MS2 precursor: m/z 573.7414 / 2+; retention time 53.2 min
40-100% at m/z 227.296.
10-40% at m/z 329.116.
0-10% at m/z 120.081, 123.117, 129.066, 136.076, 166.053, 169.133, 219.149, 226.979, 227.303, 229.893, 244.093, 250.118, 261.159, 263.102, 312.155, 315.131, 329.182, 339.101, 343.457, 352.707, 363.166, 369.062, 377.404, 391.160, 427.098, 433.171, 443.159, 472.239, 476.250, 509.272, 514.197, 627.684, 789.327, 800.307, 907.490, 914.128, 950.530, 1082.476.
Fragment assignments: y2 329.116; y1 166.053; b3 244.093; imm F 120.081; a4 363.166; imm Y 136.076; b2 129.066; y4 514.197; EAN internal 315.131; y3 443.159; b4 391.160
Best candidate: AGDFLEANYM[Oxidation] (99%)
Modified residues: oxidation on M10
Theoretical neutral mass: 1145.4699 Da
Intensity explained: 25%
Bond coverage: 7 of 9
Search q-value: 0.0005
Protein's organism: Homo sapiens
Precursor neutral mass: 1145.468 Da

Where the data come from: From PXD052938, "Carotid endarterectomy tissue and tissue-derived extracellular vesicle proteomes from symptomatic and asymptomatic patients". Species: Homo sapiens. The protease here was trypsin. Acquired on Orbitrap Exploris 480 with HCD.